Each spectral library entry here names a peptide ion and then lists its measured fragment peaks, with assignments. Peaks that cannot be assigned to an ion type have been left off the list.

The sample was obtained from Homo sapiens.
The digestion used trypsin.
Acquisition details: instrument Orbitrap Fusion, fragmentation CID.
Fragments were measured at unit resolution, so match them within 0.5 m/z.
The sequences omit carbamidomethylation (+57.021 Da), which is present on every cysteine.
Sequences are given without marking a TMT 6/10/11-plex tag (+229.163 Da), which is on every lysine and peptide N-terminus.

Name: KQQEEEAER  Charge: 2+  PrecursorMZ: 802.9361
peak_mz 375.15; intensity 27.5; ann y3
peak_mz 504.12; intensity 31.3; ann y4
peak_mz 587.35; intensity 15.0; ann b1
peak_mz 633.27; intensity 53.4; ann y5
peak_mz 715.55; intensity 59.6; ann b2
peak_mz 762.36; intensity 23.7; ann y6
peak_mz 794.28; intensity 100.0; ann precursor-18(2+)
peak_mz 972.60; intensity 53.8; ann b4
peak_mz 1000.46; intensity 18.8; ann y8-18
peak_mz 1018.54; intensity 13.9; ann y8
peak_mz 1101.63; intensity 67.6; ann b5
peak_mz 1230.68; intensity 34.3; ann b6
peak_mz 1430.76; intensity 60.5; ann b8
Reliability: 99%

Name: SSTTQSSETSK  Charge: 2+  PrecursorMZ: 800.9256
peak_mz 317.21; intensity 11.9; ann b1
peak_mz 376.28; intensity 27.6; ann y1 or a2
peak_mz 404.20; intensity 7.3; ann b2
peak_mz 463.36; intensity 19.8; ann y2
peak_mz 487.33; intensity 6.1; ann b3-18
peak_mz 505.30; intensity 17.4; ann b3
peak_mz 564.37; intensity 53.9; ann y3
peak_mz 565.48; intensity 7.1; ann y3 isotope
peak_mz 606.37; intensity 13.2; ann b4
peak_mz 675.30; intensity 6.3; ann y4-18
peak_mz 693.42; intensity 16.7; ann y4
peak_mz 706.45; intensity 7.9; ann a5
peak_mz 716.38; intensity 8.0; ann b5-18
peak_mz 734.38; intensity 36.3; ann b5
peak_mz 735.42; intensity 10.0; ann b5 isotope
peak_mz 780.50; intensity 29.4; ann y5
peak_mz 781.39; intensity 9.7; ann y5 isotope
peak_mz 792.01; intensity 100.0; ann precursor-18(2+)
peak_mz 821.43; intensity 17.5; ann b6
peak_mz 867.46; intensity 48.1; ann y6
peak_mz 868.44; intensity 9.4; ann y6 isotope
peak_mz 890.55; intensity 6.1; ann b7-18
peak_mz 908.44; intensity 13.6; ann b7
peak_mz 978.54; intensity 8.4; ann y7-17
peak_mz 995.46; intensity 25.9; ann y7
peak_mz 1037.51; intensity 38.2; ann b8
peak_mz 1038.49; intensity 7.4; ann b8 isotope
peak_mz 1096.57; intensity 25.8; ann y8
peak_mz 1138.55; intensity 16.5; ann b9
peak_mz 1197.67; intensity 18.4; ann y9
peak_mz 1225.60; intensity 15.9; ann b10
peak_mz 1284.63; intensity 18.9; ann y10
peak_mz 1285.52; intensity 5.3; ann y10 isotope
Reliability: 99%